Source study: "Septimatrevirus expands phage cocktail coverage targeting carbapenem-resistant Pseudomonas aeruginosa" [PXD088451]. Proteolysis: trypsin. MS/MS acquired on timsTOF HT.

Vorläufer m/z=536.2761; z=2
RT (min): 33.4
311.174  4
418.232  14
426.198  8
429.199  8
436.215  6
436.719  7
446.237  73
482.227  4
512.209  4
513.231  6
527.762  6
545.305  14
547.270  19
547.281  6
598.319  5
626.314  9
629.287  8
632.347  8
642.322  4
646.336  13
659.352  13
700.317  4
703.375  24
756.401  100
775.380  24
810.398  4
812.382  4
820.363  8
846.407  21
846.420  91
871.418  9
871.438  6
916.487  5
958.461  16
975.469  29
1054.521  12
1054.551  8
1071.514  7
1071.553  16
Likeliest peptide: LSDPNVPSSR (0.99)
PTMs: none | Monoisotopic mass: 1070.5356 Da | Bond coverage: 7 of 9 | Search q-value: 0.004 | Precursor neutral mass: 1070.538 Da
Assignments: {"311.174": "int. PNV", "426.198": "int. DPNV", "436.215": "y8^2", "436.719": "y8^2 iso1", "446.237": "y4", "527.762": "precursor-17^2", "545.305": "y5", "598.319": "a6", "626.314": "b6", "642.322": "y6-17", "659.352": "y6", "756.401": "y7", "810.398": "b8", "958.461": "y9"}